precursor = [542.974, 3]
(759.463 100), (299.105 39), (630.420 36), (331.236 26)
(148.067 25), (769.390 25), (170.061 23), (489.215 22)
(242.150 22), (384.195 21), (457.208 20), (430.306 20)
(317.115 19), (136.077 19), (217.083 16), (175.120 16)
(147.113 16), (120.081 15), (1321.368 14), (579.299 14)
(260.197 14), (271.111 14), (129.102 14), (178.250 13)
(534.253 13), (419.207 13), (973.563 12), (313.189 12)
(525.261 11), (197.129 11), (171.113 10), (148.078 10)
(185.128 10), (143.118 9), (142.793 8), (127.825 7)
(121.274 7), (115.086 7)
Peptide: AAVAGGLNDVESLVALK (very high, 99%)
Mods: none; Monoisotopic mass: 1625.8988 Da; Share of listed intensity explained: 49%; Bond coverage: 10 of 16; Species: Caenorhabditis elegans; Order not fixed by the main ion series: A1-V3, G5-N8, S12-L13
Assigned peaks:
759.463,y7
630.420,y6
331.236,y3
769.390,b9
242.150,b3
430.306,y4
217.083,int ES
147.113,y1
260.197,y2
129.102,y1-H2O
973.563,y9
313.189,b4
171.113,int AV
185.128,int AL
143.118,int AV-CO
115.086,a2

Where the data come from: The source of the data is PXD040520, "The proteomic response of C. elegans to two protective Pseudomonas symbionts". Species of origin: Caenorhabditis elegans. Digestion: trypsin. Instrument: Orbitrap Fusion Lumos, HCD.